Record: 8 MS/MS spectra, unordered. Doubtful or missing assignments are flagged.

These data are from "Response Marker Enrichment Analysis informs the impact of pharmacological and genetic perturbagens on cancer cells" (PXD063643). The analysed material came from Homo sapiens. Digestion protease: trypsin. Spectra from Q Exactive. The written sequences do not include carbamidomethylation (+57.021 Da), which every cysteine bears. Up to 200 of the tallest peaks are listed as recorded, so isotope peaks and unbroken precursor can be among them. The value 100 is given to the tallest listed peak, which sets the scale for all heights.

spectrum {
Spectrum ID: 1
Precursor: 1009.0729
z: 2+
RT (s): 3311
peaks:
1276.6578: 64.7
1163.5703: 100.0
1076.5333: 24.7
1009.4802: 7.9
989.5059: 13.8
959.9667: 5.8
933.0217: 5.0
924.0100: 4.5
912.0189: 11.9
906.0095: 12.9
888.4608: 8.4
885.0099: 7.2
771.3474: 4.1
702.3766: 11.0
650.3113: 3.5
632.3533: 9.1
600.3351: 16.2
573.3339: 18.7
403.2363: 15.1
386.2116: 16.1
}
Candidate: DRILIKLSSTWEGIQAGK with an M+2 precursor
Reliability: 0.90
Organism: Homo sapiens
Assigned peaks: 403.2363: y4, 573.3339: y6 +GI, 702.3766: y7 +E, 888.4608: y8 +W, 989.5059: y9 +T, 1076.5333: y10 +S, 1163.5703: y11 +S, 1276.6578: y12 +L

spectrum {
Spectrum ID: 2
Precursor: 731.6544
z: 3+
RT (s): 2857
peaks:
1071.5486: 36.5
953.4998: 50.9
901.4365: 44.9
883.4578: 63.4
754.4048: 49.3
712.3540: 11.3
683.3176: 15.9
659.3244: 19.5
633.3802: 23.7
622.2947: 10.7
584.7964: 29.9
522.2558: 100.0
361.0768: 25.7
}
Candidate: TPSAEADWS[+79.9663]PGLELHPDYK
Reliability: 0.70
Lower-ranked matches: T[+79.9663]PSAEADWSPGLELHPDYK [0.15]
Too few site-determining ions to place the modification firmly.
Organism: Homo sapiens
Assigned peaks for the first candidate: 522.2558: y4, 659.3244: y5 +H, 901.4365: y7 +EL, 1071.5486: y9 +GL, 584.7964: y10^2+ +P, 712.3540: y12-H3PO4^2+

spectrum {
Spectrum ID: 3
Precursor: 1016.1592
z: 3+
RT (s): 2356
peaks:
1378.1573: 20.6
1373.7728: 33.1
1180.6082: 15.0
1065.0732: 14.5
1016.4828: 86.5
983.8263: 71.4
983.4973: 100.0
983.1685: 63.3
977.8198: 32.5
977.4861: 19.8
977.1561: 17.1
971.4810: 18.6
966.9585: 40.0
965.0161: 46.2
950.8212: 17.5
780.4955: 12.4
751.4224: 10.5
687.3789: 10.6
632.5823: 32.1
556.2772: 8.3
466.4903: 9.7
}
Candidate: KYS[+79.9663]EVDDSLPSGGEKPSKNETGLLSSIK with an M+1 precursor
Reliability: 0.35
Lower-ranked matches: KY[+79.9663]SEVDDSLPSGGEKPSKNETGLLSSIK with an M+1 precursor [0.20]
Too few site-determining ions to place the modification firmly.
Assigned peaks for the first candidate: 1373.7728: y13, 687.3789: y13^2+, 751.4224: y14^2+ +K, 965.0161: y19^2+, 1065.0732: y21^2+ +SL, 983.1685: p-H3PO4^3+, 983.4973: p-H3PO4^3+ isotope, 983.8263: p-H3PO4^3+ 2nd isotope

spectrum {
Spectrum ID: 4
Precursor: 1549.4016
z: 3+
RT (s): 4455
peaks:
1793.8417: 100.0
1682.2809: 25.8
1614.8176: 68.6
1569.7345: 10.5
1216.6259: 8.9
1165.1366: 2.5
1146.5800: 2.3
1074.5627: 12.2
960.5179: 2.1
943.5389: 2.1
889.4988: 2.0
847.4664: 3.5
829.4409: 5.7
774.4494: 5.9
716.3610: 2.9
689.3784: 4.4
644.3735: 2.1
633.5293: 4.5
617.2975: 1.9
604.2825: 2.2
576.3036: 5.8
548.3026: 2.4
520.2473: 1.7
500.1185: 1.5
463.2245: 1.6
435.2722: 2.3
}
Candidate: ALCTAHEKFCFWPDSPSPDRFGMLPLDEPAILVS[+79.9663]EFLDR with an M+2 precursor
Reliability: 0.45
Lower-ranked matches: YLQELLSS[+79.9663]APDGSTPPASRGLPGTGPCPAPPATPRPDRPGDGEAR [0.05]; ALCTAHEKFCFWPDS[+79.9663]PSPDRFGMLPLDEPAILVSEFLDR with an M+2 precursor [0.05]; ALCTAHEKFCFWPDSPS[+79.9663]PDRFGMLPLDEPAILVSEFLDR with an M+2 precursor [0.05]
Assigned peaks for the first candidate: 1793.8417: y15, 960.5179: y8-H3PO4

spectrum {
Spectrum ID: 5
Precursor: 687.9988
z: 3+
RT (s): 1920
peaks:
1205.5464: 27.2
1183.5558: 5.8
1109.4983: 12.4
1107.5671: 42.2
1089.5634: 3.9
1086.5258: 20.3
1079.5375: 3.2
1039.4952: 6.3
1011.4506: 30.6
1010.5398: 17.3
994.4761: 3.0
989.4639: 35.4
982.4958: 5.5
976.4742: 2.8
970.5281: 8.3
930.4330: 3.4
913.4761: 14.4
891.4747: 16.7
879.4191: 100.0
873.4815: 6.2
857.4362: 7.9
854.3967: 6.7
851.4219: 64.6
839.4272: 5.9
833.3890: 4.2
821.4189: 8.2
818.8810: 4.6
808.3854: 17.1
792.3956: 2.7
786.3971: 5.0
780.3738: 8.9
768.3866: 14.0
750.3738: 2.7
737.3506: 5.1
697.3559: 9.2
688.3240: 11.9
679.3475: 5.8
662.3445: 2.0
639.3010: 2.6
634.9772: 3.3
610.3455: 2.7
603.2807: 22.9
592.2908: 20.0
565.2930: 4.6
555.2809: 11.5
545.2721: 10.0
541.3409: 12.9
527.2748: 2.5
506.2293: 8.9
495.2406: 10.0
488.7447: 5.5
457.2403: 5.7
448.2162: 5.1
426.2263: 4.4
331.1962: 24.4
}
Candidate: unidentified

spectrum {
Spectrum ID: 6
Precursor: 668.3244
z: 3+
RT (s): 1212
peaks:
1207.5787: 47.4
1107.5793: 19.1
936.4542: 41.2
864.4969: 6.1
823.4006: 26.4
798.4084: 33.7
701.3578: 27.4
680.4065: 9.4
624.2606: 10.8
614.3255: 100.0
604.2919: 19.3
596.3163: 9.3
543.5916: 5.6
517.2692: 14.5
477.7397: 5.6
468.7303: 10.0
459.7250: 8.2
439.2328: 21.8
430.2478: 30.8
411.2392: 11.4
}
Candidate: LKPGGVGAPSSSS[+79.9663]PSPSPSAR
Reliability: 0.55
Lower-ranked matches: LKPGGVGAPSSS[+79.9663]SPSPSPSAR [0.20]; LKPGGVGAPSS[+79.9663]SSPSPSPSAR [0.10]
Too few site-determining ions to place the modification firmly.
Organism: Homo sapiens
Assigned peaks for the first candidate: 430.2478: y4, 517.2692: y5 +S, 614.3255: y6 +P, 701.3578: y7 +S, 798.4084: y8 +P, 680.4065: b8, 864.4969: b10 +PS, 596.3163: y6-H2O, 477.7397: y10-H3PO4^2+, 936.4542: y20-H2O^2+, 1107.5793: b13-H3PO4, 439.2328: internal PGGVGA

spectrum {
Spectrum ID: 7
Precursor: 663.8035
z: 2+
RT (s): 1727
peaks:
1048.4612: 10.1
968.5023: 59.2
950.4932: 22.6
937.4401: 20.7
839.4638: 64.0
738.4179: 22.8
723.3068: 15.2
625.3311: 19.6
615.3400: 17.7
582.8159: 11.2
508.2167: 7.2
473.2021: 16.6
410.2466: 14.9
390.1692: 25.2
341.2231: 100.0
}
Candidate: M[+15.9949]LETLSQS[+79.9663]PPK
Reliability: 0.98
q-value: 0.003; Organism: Homo sapiens; Specificity: one end was not made by the enzyme
Assigned peaks: 508.2167: y4, 723.3068: y6 +SQ, 937.4401: y8 +TL, 390.1692: b3 +M[+15.9949]LE, 625.3311: y6-H3PO4, 738.4179: y7-H3PO4, 839.4638: y8-H3PO4, 968.5023: y9-H3PO4, 473.2021: b4-H2O

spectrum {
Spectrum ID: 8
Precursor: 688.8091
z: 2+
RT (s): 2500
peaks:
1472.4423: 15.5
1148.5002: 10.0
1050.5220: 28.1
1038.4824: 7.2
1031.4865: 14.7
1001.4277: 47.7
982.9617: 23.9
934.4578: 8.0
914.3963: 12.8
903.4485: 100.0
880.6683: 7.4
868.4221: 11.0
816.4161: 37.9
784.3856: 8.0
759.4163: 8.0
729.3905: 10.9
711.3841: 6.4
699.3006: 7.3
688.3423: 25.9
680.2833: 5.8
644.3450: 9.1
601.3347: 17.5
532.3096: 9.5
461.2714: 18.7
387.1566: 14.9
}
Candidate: DLFSSQS[+79.9663]ASNLK
Reliability: 0.98
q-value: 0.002; Organism: Homo sapiens; Specificity: one end was not made by the enzyme
Assigned peaks: 461.2714: y4, 532.3096: y5 +A, 699.3006: y6 +S[+79.9663], 914.3963: y8 +SQ, 1001.4277: y9 +S, 1148.5002: y10 +F, 601.3347: y6-H3PO4, 729.3905: y7-H3PO4, 816.4161: y8-H3PO4, 903.4485: y9-H3PO4, 1050.5220: y10-H3PO4